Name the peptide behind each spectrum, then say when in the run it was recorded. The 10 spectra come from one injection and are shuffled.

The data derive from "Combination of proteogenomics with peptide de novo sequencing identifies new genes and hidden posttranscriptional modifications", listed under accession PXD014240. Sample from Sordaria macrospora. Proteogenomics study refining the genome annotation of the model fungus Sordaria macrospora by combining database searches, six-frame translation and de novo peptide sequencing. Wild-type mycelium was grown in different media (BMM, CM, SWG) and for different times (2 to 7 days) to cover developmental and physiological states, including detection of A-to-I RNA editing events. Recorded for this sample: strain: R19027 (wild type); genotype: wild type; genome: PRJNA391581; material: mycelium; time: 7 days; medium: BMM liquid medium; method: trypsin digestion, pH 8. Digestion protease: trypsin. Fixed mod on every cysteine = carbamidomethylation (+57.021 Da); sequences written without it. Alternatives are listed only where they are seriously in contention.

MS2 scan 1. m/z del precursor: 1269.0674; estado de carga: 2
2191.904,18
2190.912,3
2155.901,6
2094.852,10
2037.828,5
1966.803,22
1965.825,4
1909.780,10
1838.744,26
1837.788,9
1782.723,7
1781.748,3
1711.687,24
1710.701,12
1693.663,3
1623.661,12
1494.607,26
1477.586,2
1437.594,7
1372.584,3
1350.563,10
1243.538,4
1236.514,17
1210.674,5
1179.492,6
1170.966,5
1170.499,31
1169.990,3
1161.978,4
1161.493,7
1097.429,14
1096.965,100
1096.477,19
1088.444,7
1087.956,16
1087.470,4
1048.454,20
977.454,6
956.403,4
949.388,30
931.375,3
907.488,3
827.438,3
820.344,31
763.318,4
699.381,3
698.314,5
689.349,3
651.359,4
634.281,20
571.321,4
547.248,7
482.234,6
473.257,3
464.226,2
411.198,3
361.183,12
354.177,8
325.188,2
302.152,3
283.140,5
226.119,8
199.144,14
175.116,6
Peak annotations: y1+ +R = 175.116; y3+ +GE = 361.183; y5+ +GE = 547.248; y6+ +S = 634.281; y7+ +E = 763.318; y8+ +G = 820.344; y9+ +E = 949.388; y10+ +V = 1048.454; y11+ +M = 1179.492; y12+ +G = 1236.514; y13+ +N = 1350.563; y14+ +S = 1437.594; y15+ +G = 1494.607; y16+ +E = 1623.661; y17+ +S = 1710.701; y18+ +A = 1781.748; y19+ +G = 1838.744; y20+ +A = 1909.780; y21+ +G = 1966.803; y22+ +A = 2037.828; y23+ +G = 2094.852; y24+ +P = 2191.904; y24++ = 1096.477; y25++ +F = 1169.990; b2+ +VV = 199.144; b6+ = 571.321; b8+ +GA = 699.381; b10+ +GA = 827.438; y9-H2O+ = 931.375; y11-H2O+ = 1161.493; y15-NH3+ = 1477.586; y17-NH3+ = 1693.663; y24-H2O++ = 1087.470; y24-NH3++ = 1087.956; int PGA = 226.119; int PGAG = 283.140; int FPG = 302.152; int PGAGA = 354.177; int PGAGAG = 411.198
Sequence: VVFPGAGAGASEGSNGMVEGESGEGER
Confidence in the match: 99%
Also possible: none
RT: 47.5 min

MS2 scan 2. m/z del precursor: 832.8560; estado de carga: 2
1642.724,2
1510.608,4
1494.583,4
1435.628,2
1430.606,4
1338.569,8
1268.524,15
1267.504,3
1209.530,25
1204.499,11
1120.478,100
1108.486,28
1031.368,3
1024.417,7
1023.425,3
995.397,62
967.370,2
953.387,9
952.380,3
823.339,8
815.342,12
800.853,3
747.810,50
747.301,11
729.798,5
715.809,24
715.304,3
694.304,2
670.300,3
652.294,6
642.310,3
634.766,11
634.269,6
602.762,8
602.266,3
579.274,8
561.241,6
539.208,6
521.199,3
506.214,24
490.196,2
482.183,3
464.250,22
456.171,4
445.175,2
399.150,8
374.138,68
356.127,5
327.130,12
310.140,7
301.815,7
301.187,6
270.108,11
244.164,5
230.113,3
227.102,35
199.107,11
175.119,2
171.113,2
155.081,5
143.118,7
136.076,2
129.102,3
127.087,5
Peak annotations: y1+ +R = 175.119; y4+ +GNC = 506.214; y8+ = 995.397; y9+ +L = 1108.486; y10+ +T = 1209.530; y11+ +E = 1338.569; y13+ +GD = 1510.608; b2+ +GP = 155.081; b4+ +GD = 327.130; b5+ +E = 456.171; b7+ +TL = 670.300; y13-NH3++ = 747.301; b6-H2O+ = 539.208; b7-H2O+ = 652.294; a2+ = 127.087; a7+ = 642.310; int PGD = 270.108; int PGDE = 399.150; Imm-Y = 136.076
Sequence: GPGDETLYPNDGNCR
Confidence in the match: 99%
Also possible: none
Looks chimeric with: AVPEM[Oxidation]PAEEDDYGPK/2 at m/z 832.36, with b2+ = 171.113; y2+ = 244.164; y3+ = 301.187; y4+ = 464.250; y5+ = 579.274; y6+ = 694.304; y7+ = 823.339; y8+ = 952.380; y9+ = 1023.425; y10+ = 1120.478; y11+ = 1267.504
RT: 28.5 min

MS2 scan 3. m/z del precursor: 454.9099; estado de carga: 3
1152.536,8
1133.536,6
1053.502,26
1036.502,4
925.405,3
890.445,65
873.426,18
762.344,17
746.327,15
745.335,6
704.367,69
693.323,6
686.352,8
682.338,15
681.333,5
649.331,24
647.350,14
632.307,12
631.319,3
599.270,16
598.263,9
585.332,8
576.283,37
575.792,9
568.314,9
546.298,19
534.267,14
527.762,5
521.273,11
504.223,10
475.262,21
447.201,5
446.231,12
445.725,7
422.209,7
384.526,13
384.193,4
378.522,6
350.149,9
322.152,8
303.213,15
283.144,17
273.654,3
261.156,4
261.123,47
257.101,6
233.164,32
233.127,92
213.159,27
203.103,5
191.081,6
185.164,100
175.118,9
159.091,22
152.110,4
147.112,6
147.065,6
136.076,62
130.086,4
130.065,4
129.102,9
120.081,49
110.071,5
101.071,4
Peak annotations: y1+ +K = 147.112; y2+ +R = 303.213; y2++ = 152.110; y4+ +GD = 475.262; y5+ +A = 546.298; y5++ = 273.654; y6+ +T = 647.350; y7+ +G = 704.367; y8+ +W = 890.445; y8++ = 445.725; y9+ +Y = 1053.502; y10++ +P = 575.792; y10+++ = 384.193; b2+ +VL = 213.159; y1-H2O+ = 129.102; y1-NH3+ = 130.086; y7-H2O+ = 686.352; y8-NH3+ = 873.426; y10-NH3+ = 1133.536; a2+ = 185.164; int PY-CO = 233.127; int PY = 261.123; int YW-CO = 322.152; int YW = 350.149; int PYW = 447.201; int PYWG = 504.223; Imm-Y = 136.076; Imm-W = 159.091
Sequence: VLPYWGTAGDRK
Confidence in the match: 99%
Also possible: none
RT: 33.7 min

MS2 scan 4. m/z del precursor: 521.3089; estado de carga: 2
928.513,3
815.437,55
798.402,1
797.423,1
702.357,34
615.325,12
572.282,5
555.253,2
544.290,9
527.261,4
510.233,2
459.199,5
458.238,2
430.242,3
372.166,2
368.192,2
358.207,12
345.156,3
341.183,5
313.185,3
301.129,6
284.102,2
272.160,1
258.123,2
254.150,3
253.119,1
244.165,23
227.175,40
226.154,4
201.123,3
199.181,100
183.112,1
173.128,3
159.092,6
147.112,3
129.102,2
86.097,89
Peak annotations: y1+ +K = 147.112; y2+ +P = 244.165; y3+ +N = 358.207; y4+ +W = 544.290; y5+ +A = 615.325; y6+ +S = 702.357; y7+ +L = 815.437; y8+ +I = 928.513; b2+ +LI = 227.175; y1-H2O+ = 129.102; y2-H2O+ = 226.154; y3-NH3+ = 341.183; y4-NH3+ = 527.261; y7-H2O+ = 797.423; a2+ = 199.181; int LS-CO = 173.128; int LS-H2O = 183.112; int LS = 201.123; int LSA-H2O = 254.150; int AW = 258.123; int LSA = 272.160; int WN = 301.129; int SAW = 345.156; int AWN = 372.166; int LSAW = 458.238; int SAWN = 459.199; Imm-L/I = 86.097; Imm-W = 159.092
Sequence: LILSAWNPK
Confidence in the match: 99%
Also possible: none
RT: 52.6 min

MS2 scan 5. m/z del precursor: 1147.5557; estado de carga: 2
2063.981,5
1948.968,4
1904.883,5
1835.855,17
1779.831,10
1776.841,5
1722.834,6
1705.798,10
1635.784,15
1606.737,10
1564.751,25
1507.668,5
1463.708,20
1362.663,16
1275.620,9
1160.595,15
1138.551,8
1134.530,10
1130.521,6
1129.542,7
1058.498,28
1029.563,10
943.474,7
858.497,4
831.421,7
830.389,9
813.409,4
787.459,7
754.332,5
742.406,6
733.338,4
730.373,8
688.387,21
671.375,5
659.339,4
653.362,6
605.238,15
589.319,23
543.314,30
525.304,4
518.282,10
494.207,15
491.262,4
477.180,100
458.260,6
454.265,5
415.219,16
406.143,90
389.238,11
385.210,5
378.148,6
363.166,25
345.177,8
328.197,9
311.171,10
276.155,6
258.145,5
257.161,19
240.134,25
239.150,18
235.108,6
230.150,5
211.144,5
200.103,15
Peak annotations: y2+ +EK = 276.155; y3+ +L = 389.238; y4+ +E = 518.282; y5+ +A = 589.319; y6+ +V = 688.387; y7+ +V = 787.459; y8+ +A = 858.497; y10+ +GN = 1029.563; y11+ +M = 1160.595; y12+ +D = 1275.620; y13+ +S = 1362.663; y14+ +T = 1463.708; y15+ +T = 1564.751; y16+ +A = 1635.784; y17+ +S = 1722.834; y18+ +G = 1779.831; b2+ +TK = 230.150; b3+ +D = 345.177; b4+ +L = 458.260; b7+ +GGS = 659.339; b8+ +A = 730.373; b9+ +T = 831.421; b12+ +TSD = 1134.530; b16+ = 1507.668; b16++ = 754.332; b17+ +V = 1606.737; b18+ +V = 1705.798; b19+ +A = 1776.841; y2-H2O+ = 258.145; b9-H2O+ = 813.409; p-H2O++ = 1138.551
Sequence: TKDLGGSATTSDMGNAVVAELEK
Confidence in the match: 90%
Also possible: none
RT: 54.0 min

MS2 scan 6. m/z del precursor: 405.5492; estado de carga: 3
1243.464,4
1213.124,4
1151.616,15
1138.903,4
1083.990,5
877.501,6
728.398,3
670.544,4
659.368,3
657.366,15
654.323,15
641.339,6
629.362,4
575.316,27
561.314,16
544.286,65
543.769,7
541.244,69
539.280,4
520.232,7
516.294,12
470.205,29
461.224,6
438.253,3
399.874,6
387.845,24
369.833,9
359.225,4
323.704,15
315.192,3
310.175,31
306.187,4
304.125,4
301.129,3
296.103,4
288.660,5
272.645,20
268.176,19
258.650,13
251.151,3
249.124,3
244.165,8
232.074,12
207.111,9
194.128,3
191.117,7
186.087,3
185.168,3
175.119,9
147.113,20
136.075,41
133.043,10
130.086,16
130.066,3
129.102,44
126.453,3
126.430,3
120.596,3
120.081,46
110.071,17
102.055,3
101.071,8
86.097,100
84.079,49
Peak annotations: y1+ +K = 147.113; y2+ +Y = 310.175; y3+ +C = 470.205; y4+ +A = 541.244; y5+ +I = 654.323; y8++ +RFE = 543.769; b4+ = 561.314; y1-H2O+ = 129.102; y1-NH3+ = 130.086; b2-NH3+ = 268.176; b4-NH3+ = 544.286; b4-NH3++ = 272.645; b5-NH3+ = 657.366; b6-NH3+ = 728.398; p-NH3+++ = 399.874; int AC = 232.074; Imm-K-NH3 = 84.079; Imm-L/I = 86.097; Imm-E = 102.055; Imm-F = 120.081; Imm-C(cam) = 133.043; Imm-Y = 136.075
Sequence: KRFEIACYK
Confidence in the match: 99%
Also possible: none
RT: 12.6 min

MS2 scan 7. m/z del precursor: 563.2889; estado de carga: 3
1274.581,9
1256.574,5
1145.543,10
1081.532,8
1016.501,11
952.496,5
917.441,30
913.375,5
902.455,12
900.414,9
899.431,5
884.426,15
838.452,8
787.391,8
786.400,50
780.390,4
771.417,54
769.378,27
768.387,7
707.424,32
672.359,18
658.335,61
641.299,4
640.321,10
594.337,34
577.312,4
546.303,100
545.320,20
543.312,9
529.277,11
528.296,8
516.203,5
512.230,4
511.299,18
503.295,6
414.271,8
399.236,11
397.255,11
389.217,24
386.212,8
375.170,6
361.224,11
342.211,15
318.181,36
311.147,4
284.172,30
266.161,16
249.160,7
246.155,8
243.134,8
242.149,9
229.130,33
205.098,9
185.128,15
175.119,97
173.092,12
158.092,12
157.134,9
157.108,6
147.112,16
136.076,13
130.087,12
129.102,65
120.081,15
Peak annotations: y1+ +K = 147.112; y2+ +H = 284.172; y3+ +L = 397.255; y4+ +N = 511.299; y5+ +M[Oxidation] = 658.335; y6+ +L = 771.417; y6++ = 386.212; y7+ +M = 902.455; y8+ +N = 1016.501; y9+ +E = 1145.543; y10+ +E = 1274.581; b4+ = 414.271; b5+ +E = 543.312; b6+ +E = 672.359; b7+ +N = 786.400; b8+ +M = 917.441; y1-H2O+ = 129.102; y1-NH3+ = 130.087; y2-H2O+ = 266.161; y5-CH4SO+ = 594.337; y6-CH4SO+ = 707.424; y10-H2O+ = 1256.574; b7-H2O+ = 768.387; b7-NH3+ = 769.378; b8-H2O+ = 899.431; b8-NH3+ = 900.414; int LM[Oxidation]N = 375.170; int M[Oxidation]NLH = 512.230
Sequence: KTALEENMLM[Oxidation]NLHK
Confidence in the match: 99%
Also possible: none
RT: 33.2 min

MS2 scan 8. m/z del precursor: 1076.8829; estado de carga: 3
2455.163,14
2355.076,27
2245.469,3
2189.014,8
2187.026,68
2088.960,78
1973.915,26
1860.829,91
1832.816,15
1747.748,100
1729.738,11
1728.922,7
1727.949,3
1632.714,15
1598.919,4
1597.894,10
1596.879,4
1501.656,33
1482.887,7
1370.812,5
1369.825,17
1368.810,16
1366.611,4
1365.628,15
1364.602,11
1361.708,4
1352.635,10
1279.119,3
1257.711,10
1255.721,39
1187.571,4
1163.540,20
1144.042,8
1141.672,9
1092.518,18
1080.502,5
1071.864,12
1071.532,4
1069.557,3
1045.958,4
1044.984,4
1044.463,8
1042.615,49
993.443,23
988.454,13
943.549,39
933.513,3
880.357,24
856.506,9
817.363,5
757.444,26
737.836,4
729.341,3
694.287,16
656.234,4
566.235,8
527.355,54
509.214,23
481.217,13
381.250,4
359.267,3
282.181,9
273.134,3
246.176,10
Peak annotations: y3+ +IVK = 359.267; y5+ +PA = 527.355; y7+ +TE = 757.444; y8+ +V = 856.506; y9+ +S = 943.549; y10+ +V = 1042.615; y11+ +V = 1141.672; y12+ +N = 1255.721; y13+ +I = 1368.810; y16+ +MDI = 1727.949; b4+ = 509.214; b5+ +G = 566.235; b6+ +Q = 694.287; b8+ +GE = 880.357; b9+ +L = 993.443; b10+ +V = 1092.518; b11+ +A = 1163.540; b13+ +SN = 1364.602; b15+ +HM = 1632.714; b16+ +D = 1747.748; b17+ +I = 1860.829; b18+ +I = 1973.915; b20+ +NV = 2187.026; b16-H2O+ = 1729.738; b23-NH3+ = 2455.163; a4+ = 481.217; int PAI = 282.181; int PAIV = 381.250; y13+ isotope = 1369.825
Sequence: [Gln->pyro-Glu]-QPYHGQGELVASNHMDIINVVSVTEPAIVK
Confidence in the match: 99%
Also possible: none
RT: 81.0 min

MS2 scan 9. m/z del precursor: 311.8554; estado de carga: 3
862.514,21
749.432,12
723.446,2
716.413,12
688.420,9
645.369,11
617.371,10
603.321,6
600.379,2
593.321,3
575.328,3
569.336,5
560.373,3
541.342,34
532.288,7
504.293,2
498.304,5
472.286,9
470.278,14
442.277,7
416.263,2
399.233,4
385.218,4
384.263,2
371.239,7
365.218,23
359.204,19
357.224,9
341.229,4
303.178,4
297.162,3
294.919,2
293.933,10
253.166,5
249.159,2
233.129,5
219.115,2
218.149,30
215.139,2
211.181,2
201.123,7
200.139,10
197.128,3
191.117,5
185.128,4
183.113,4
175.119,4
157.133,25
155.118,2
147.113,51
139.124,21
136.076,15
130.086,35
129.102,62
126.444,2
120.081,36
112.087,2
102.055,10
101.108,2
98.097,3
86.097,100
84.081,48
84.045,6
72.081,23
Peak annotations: y1+ +K = 147.113; y2+ +A = 218.149; y3+ +F = 365.218; y3++ = 183.113; y5+ +EV = 593.321; y6+ +R = 749.432; y7+ +L = 862.514; b2+ +AL = 185.128; b3+ +R = 341.229; b4+ +E = 470.278; b5+ +V = 569.336; b6+ +F = 716.413; y1-H2O+ = 129.102; y1-NH3+ = 130.086; y2-H2O+ = 200.139; y2-NH3+ = 201.123; y5-H2O+ = 575.328; b7-H2O++ = 385.218; a2+ = 157.133; a4+ = 442.277; a5+ = 541.342; int FA-CO = 191.117; int FA = 219.115; int LRE = 399.233; int LREV = 498.304; int REVF = 532.288; Imm-V = 72.081; Imm-E-H2O = 84.045; Imm-K-NH3 = 84.081; Imm-L/I = 86.097; Imm-K = 101.108; Imm-E = 102.055; Imm-R-NH3 = 112.087; Imm-F = 120.081
Sequence: ALREVFAK
Confidence in the match: 99%
Also possible: none
RT: 14.1 min

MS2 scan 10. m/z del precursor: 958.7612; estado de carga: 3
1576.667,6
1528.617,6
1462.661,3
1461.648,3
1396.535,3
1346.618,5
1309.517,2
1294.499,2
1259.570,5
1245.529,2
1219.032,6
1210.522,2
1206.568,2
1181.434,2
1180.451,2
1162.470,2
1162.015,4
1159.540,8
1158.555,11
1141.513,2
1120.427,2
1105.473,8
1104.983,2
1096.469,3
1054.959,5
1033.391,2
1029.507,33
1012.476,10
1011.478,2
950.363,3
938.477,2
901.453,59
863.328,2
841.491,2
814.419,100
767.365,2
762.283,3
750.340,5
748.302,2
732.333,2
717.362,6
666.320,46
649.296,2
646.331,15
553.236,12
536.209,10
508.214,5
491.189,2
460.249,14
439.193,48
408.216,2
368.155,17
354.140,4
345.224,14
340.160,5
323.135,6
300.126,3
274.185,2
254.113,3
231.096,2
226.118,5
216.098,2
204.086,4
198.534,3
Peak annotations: y2+ +VR = 274.185; y3+ +A = 345.224; y4+ +D = 460.249; y5+ +W = 646.331; y6+ +A = 717.362; y7+ +P = 814.419; y8+ +S = 901.453; y9+ +Q = 1029.507; y10+ +E = 1158.555; y12+ +ST = 1346.618; y13+ +D = 1461.648; y14+ +D = 1576.667; y20++ = 1104.983; b3+ +[Gln->pyro-Glu]-QAA = 254.113; b4+ +N = 368.155; b5+ +A = 439.193; b6+ +N = 553.236; b7+ +L = 666.320; b8+ +T = 767.365; y9-NH3+ = 1012.476; y10-NH3+ = 1141.513; y20-NH3++ = 1096.469; b6-NH3+ = 536.209; b7-NH3+ = 649.296; b8-NH3+ = 750.340; a3+ = 226.118; a4+ = 340.160; int QS = 216.098; int TE = 231.096; y13+ isotope = 1462.661
Sequence: [Gln->pyro-Glu]-QAANANLTSDSNKDDSTEQSPAWDAVR
Confidence in the match: 99%
Also possible: none
RT: 51.9 min